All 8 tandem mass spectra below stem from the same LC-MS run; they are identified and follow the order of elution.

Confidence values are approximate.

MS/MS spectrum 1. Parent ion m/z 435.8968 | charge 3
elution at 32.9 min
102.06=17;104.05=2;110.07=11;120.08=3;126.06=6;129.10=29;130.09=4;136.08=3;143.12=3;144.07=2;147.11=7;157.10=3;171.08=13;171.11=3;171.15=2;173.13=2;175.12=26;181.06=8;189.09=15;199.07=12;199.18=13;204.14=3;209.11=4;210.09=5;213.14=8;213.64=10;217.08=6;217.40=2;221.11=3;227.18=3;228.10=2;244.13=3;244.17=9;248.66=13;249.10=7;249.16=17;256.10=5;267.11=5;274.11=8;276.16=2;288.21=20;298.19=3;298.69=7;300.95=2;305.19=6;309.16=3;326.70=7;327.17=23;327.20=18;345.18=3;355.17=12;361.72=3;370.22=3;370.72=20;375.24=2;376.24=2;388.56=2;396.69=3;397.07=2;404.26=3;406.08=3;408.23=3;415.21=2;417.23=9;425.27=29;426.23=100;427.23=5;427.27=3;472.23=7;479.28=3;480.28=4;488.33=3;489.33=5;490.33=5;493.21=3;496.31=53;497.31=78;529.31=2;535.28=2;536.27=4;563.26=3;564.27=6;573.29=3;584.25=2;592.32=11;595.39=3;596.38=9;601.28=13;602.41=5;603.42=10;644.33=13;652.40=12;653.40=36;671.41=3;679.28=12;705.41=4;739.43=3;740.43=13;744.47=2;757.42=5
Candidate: RGSNGELGMVTGK
Assignment confidence: high, 90%
Peak labels: y1 at 147.11, y2 at 204.14, y3 at 305.19, y4 at 404.26, y6 at 592.32, y7 at 705.41, b4 at 415.21, b5 at 472.23, b6 at 601.28, y1-H2O at 129.10, y1-NH3 at 130.09, b6-NH3 at 584.25, a6 at 573.29, imm(E) at 102.06, imm(M) at 104.05

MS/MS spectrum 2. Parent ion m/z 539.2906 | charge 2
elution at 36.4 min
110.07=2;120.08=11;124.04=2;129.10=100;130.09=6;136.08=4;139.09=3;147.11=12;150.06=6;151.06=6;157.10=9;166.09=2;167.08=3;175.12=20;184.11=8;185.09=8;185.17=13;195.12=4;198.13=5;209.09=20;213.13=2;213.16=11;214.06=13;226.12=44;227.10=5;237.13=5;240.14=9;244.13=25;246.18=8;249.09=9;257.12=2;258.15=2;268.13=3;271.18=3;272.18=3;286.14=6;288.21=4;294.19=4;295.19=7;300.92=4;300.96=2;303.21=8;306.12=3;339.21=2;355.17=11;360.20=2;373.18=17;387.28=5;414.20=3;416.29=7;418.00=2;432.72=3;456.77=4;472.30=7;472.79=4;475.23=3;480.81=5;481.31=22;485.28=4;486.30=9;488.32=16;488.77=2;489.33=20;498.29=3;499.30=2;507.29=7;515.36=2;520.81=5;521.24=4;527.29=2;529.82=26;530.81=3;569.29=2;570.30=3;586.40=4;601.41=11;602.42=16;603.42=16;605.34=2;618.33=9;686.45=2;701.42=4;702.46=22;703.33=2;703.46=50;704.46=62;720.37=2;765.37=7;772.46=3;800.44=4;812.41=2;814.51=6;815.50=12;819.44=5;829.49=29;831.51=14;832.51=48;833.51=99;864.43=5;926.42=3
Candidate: TM[Oxidation]GADAVIGVK
Assignment confidence: high, 90%
Peak labels: y1 at 147.11, y2 at 246.18, y3 at 303.21, y4 at 416.29, y5 at 515.36, y6 at 586.40, y8 at 772.46, y9 at 829.49, y10^2 at 488.77, b2 at 249.09, b3 at 306.12, y1-H2O at 129.10, y1-NH3 at 130.09, y10-CH4SO^2 at 456.77, b2-CH4SO at 185.09, parent-CH4SO^2 at 507.29

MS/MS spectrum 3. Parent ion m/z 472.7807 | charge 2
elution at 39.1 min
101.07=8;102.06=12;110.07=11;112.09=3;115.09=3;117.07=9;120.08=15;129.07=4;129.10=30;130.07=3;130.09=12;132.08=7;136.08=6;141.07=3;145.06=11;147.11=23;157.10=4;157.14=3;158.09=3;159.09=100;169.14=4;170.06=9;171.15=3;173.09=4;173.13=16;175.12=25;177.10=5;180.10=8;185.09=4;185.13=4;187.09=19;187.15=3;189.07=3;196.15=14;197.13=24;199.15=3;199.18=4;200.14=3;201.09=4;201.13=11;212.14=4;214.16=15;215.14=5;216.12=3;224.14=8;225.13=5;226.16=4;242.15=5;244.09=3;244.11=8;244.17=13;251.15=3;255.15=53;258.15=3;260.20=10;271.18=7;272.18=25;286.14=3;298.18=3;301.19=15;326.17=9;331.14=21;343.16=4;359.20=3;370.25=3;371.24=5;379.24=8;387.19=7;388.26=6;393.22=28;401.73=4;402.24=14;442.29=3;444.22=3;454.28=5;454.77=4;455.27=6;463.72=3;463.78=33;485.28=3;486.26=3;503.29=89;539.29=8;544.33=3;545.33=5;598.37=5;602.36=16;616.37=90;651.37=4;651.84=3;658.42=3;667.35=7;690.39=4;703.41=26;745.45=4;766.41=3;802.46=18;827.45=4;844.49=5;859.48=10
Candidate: QLTVDQLK
Assignment confidence: very high, 99%
Peak labels: y1 at 147.11, y2 at 260.20, y3 at 388.26, y4 at 503.29, y5 at 602.36, y6 at 703.41, b2 at 242.15, y1-H2O at 129.10, y1-NH3 at 130.09, y3-H2O at 370.25, y3-NH3 at 371.24, y4-H2O at 485.28, y4-NH3 at 486.26, b2-H2O at 224.14, b2-NH3 at 225.13, b3-NH3 at 326.17, b5-H2O at 539.29, b6-H2O at 667.35, a1 at 101.07, a2 at 214.16, parent-H2O^2 at 463.78, TVDQ internal at 444.22
Apparently also in the isolation window: SGWITTGPK (2+, m/z 473.76): b2 at 145.06, y2 at 244.17, y3 at 301.19, b3 at 331.14, y4 at 402.24, y6 at 616.37, y7 at 802.46, y8 at 859.48

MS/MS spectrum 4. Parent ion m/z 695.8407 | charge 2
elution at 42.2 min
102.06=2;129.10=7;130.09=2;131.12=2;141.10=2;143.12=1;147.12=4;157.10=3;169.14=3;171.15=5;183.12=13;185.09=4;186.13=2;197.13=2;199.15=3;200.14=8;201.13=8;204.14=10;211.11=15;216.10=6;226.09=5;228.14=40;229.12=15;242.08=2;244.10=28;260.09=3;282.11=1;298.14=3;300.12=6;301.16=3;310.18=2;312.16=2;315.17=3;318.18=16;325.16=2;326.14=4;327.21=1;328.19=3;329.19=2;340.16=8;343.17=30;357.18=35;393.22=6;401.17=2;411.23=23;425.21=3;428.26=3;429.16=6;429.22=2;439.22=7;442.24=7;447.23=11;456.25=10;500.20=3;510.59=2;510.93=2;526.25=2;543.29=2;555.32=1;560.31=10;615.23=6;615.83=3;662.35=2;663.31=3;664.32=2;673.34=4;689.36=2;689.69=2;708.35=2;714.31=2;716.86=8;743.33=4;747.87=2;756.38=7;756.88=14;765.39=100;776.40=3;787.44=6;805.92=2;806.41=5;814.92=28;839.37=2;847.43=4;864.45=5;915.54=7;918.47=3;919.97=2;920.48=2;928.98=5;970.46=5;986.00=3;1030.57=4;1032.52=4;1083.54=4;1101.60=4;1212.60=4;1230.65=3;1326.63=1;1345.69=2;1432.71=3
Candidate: GSDVNAALHYMGR
Assignment confidence: high, 90%
Peak labels: y4 at 526.25, y5 at 663.31, y6 at 776.40, y7 at 847.43, y8 at 918.47, y9 at 1032.52, b3 at 260.09, b3-H2O at 242.08
Apparently also in the isolation window: INEVVPSDEADKNILENGK (3+, m/z 695.37): y1 at 147.12, y2 at 204.14, b2 at 228.14, y3 at 318.18, b3 at 357.18, y4 at 447.23, b4 at 456.25, b5 at 555.32, y5 at 560.31, y7 at 787.44, y8 at 915.54, y9 at 1030.57, y10 at 1101.60, y11 at 1230.65, y13 at 1432.71

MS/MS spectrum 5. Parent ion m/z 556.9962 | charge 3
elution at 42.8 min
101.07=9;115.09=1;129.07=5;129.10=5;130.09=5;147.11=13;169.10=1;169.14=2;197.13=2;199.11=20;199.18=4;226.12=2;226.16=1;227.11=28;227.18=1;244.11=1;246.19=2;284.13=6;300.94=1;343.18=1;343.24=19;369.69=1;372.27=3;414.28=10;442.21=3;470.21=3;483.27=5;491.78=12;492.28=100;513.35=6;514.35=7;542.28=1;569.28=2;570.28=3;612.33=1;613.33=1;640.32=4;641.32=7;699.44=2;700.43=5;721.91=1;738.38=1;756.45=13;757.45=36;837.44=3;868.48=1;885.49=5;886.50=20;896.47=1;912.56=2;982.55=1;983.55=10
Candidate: IIDSTGGLALQEVPKK
Assignment confidence: high, 90%
Peak labels: y1 at 147.11, y3 at 372.27, y8 at 912.56, y14^2 at 721.91, b2 at 227.18, y1-H2O at 129.10, y1-NH3 at 130.09, a2 at 199.18, imm(Q) at 101.07
Apparently also in the isolation window: GAPEGWVAPVK (2+, m/z 555.81): b2 at 129.07, b3 at 226.12, y2 at 246.19, y3 at 343.24, y4 at 414.28, y5 at 513.35, y7 at 756.45, y8 at 885.49, y9 at 982.55

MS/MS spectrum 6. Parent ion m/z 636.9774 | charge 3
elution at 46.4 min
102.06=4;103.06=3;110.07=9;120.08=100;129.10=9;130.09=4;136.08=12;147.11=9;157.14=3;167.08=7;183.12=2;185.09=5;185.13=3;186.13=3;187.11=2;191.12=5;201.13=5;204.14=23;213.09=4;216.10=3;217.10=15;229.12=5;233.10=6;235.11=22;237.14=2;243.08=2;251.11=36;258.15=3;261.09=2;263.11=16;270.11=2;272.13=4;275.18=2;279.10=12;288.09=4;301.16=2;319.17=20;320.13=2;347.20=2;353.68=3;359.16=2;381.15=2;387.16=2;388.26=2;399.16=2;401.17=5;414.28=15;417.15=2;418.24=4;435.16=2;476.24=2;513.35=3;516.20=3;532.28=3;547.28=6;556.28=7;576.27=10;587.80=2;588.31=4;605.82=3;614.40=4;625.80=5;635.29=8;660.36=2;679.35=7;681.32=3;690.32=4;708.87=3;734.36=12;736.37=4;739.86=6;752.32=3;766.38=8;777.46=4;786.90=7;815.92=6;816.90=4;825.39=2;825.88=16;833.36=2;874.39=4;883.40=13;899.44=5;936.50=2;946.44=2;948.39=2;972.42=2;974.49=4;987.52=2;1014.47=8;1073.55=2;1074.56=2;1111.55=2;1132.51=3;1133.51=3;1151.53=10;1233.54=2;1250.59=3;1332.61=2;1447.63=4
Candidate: DYVDIETHNAYAELQK
Assignment confidence: very high, 99%
Peak labels: y1 at 147.11, y2 at 275.18, y3 at 388.26, y8 at 936.50, y9 at 1073.55, y10^2 at 587.80, y12^2 at 708.87, y13^2 at 766.38, y14^2 at 815.92, b2 at 279.10, y1-H2O at 129.10, y1-NH3 at 130.09, y2-NH3 at 258.15, b2-H2O at 261.09, a2 at 251.11, imm(E) at 102.06, imm(H) at 110.07, imm(Y) at 136.08, y9 isotope at 1074.56
Apparently also in the isolation window: SFRDEVPDGEYTVPLGK (3+, m/z 636.99): y2 at 204.14, b2 at 235.11, y4 at 414.28, y5 at 513.35, y6 at 614.40, b5 at 635.29, b6 at 734.36, y7 at 777.46, b8 at 946.44, b10 at 1132.51

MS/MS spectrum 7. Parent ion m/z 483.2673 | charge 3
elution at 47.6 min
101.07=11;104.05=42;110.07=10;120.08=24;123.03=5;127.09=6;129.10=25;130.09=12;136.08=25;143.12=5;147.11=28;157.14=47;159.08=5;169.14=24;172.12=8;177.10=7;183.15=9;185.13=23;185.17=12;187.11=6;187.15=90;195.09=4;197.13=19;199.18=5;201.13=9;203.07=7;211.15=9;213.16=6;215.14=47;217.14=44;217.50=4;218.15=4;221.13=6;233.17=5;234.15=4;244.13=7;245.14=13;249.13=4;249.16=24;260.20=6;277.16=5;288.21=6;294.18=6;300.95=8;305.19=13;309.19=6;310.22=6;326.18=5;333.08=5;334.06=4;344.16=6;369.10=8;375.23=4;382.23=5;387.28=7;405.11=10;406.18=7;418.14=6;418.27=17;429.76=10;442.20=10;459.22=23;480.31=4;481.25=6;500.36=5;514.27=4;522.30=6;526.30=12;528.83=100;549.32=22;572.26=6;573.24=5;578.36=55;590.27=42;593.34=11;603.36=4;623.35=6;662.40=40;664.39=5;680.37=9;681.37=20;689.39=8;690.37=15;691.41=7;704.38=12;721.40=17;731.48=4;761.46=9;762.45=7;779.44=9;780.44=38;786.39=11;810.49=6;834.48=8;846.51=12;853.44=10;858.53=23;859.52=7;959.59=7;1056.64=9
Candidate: KDSQMPVLMLSAK
Assignment confidence: very high, 99%
Peak labels: y1 at 147.11, y2 at 218.15, y3 at 305.19, y4 at 418.27, y5 at 549.32, y6 at 662.40, y7 at 761.46, y8 at 858.53, y8^2 at 429.76, b2 at 244.13, b4 at 459.22, b5 at 590.27, b6^2 at 344.16, b7 at 786.39, y1-H2O at 129.10, y1-NH3 at 130.09, y2-NH3 at 201.13, b4-NH3 at 442.20, b5-H2O at 572.26, b5-NH3 at 573.24, PVL internal at 310.22, imm(Q) at 101.07, imm(M) at 104.05

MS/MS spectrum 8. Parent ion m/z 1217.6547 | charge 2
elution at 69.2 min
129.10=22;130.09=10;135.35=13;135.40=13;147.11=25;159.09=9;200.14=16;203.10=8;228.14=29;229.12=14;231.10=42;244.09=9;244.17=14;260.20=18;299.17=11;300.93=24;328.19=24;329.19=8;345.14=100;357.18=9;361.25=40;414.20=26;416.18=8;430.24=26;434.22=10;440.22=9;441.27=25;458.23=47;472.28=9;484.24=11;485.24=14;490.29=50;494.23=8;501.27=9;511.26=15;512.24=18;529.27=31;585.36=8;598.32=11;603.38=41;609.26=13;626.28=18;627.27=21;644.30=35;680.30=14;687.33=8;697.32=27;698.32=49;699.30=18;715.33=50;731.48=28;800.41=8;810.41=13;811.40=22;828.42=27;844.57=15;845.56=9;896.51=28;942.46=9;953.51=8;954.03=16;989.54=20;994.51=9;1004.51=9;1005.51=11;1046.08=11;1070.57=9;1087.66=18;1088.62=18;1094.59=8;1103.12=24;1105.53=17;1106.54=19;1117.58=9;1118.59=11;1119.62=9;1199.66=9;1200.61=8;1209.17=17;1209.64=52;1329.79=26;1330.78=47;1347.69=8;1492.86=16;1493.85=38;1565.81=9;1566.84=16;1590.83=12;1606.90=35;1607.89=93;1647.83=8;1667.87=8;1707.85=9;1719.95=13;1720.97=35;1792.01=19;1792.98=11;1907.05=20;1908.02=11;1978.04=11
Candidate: TENLADAINYIENELKIETLK
Assignment confidence: very high, 99%
Peak labels: y1 at 147.11, y2 at 260.20, y3 at 361.25, y4 at 490.29, y5 at 603.38, y6 at 731.48, y7 at 844.57, y9 at 1087.66, y11 at 1329.79, y12 at 1492.86, y13 at 1606.90, b2 at 231.10, b3 at 345.14, b4 at 458.23, b5 at 529.27, b6 at 644.30, b7 at 715.33, b8 at 828.42, b9 at 942.46, b10 at 1105.53, y1-H2O at 129.10, y1-NH3 at 130.09, y10-NH3 at 1199.66, b4-H2O at 440.22, b5-H2O at 511.26, b5-NH3 at 512.24, b6-H2O at 626.28, b6-NH3 at 627.27, b7-H2O at 697.32, b7-NH3 at 698.32, b8-H2O at 810.41, b8-NH3 at 811.40, b11-H2O at 1200.61, a2 at 203.10, a4 at 430.24, NL-CO internal at 200.14, NL internal at 228.14, EN internal at 244.09, NLA internal at 299.17, ENL internal at 357.18, NLAD internal at 414.20, b10 isotope at 1106.54

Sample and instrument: Conditions of this sample: material: bacterial cells; medium: meat simulation medium; time: exponential growth phase. The proteins had been digested by trypsin. The instrument was Q Exactive HF-X, and the fragmentation method was HCD.